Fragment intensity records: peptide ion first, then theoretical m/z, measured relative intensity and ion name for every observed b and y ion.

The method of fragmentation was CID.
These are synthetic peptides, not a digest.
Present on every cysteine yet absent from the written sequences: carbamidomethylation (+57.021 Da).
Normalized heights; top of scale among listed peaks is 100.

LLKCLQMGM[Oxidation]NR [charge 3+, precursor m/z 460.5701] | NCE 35
(227.175, 9) "b2"
(247.113, 1) "y4^2"
(289.162, 1) "y2"
(312.633, 6) "y5^2"
(355.270, 1) "b3"
(376.663, 4) "y6^2"
(378.725, 15) "b6^2"
(433.205, 2) "y7^2"
(436.197, 5) "y3"
(444.246, 7) "b7^2"
(493.219, 24) "y4"
(513.220, 4) "y8^2"
(577.267, 100) "y9^2"
(603.296, 1) "b10^2"
(624.259, 32) "y5"
(628.385, 5) "b5"
(633.809, 22) "y10^2"
(756.444, 5) "b6"

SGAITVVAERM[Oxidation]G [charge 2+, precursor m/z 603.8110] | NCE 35
(216.098, 6) "b3"
(223.075, 12) "y2"
(329.182, 11) "b4"
(379.176, 24) "y3"
(430.230, 12) "b5"
(439.724, 1) "y8^2"
(492.777, 20) "b10^2"
(496.266, 6) "y9^2"
(508.218, 44) "y4"
(529.298, 62) "b6"
(531.784, 4) "y10^2"
(566.295, 48) "b11^2"
(579.255, 57) "y5"
(628.366, 21) "b7"
(678.324, 100) "y6"
(699.404, 20) "b8"
(777.392, 29) "y7"
(828.446, 14) "b9"
(878.440, 49) "y8"
(984.547, 42) "b10"
(991.524, 3) "y9"

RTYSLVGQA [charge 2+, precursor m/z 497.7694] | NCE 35
(218.114, 4) "y2"
(258.156, 15) "b2"
(275.135, 24) "y3"
(360.706, 13) "b6^2"
(374.203, 13) "y4"
(389.216, 15) "b7^2"
(421.219, 3) "b3"
(453.246, 78) "b8^2"
(487.287, 2) "y5"
(508.251, 2) "b4"
(574.320, 2) "y6"
(621.336, 28) "b5"
(720.404, 100) "b6"
(737.383, 2) "y7"
(777.425, 9) "b7"
(905.484, 1) "b8"

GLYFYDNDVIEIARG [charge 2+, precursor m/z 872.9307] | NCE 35
(303.178, 26) "y3"
(334.176, 14) "b3"
(379.232, 2) "y7^2"
(416.262, 40) "y4"
(481.245, 15) "b4"
(545.304, 100) "y5"
(632.812, 2) "y11^2"
(644.308, 18) "b5"
(658.388, 70) "y6"
(706.346, 24) "y12^2"
(757.457, 25) "y7"
(759.335, 15) "b6"
(787.878, 54) "y13^2"
(835.415, 62) "b14^2"
(844.420, 4) "y14^2"
(986.527, 31) "y9"
(988.405, 10) "b8"
(1087.473, 23) "b9"
(1101.553, 87) "y10"
(1200.557, 53) "b10"
(1264.617, 88) "y11"
(1329.600, 28) "b11"
(1411.685, 36) "y12"
(1442.684, 41) "b12"
(1513.721, 25) "b13"
(1574.749, 2) "y13"

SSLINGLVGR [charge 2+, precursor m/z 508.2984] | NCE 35
(175.119, 8) "y1"
(232.140, 31) "y2"
(288.155, 24) "b3"
(331.209, 28) "y3"
(364.724, 2) "y7^2"
(401.239, 38) "b4"
(421.266, 36) "y8^2"
(444.293, 17) "y4"
(464.782, 3) "y9^2"
(501.314, 39) "y5"
(515.282, 6) "b5"
(572.304, 4) "b6"
(615.357, 100) "y6"
(685.388, 13) "b7"
(728.441, 49) "y7"
(784.456, 24) "b8"
(841.525, 17) "y8"

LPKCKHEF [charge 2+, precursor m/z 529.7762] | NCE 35
(166.086, 6) "y1"
(211.144, 2) "b2"
(295.129, 6) "y2"
(339.239, 4) "b3"
(382.715, 4) "b6^2"
(424.708, 50) "y6^2"
(432.188, 40) "y3"
(447.237, 69) "b7^2"
(473.234, 100) "y7^2"
(499.270, 6) "b4"
(560.283, 4) "y4"
(627.365, 29) "b5"
(720.313, 31) "y5"
(764.424, 10) "b6"
(848.408, 12) "y6"
(893.466, 6) "b7"
(945.461, 4) "y7"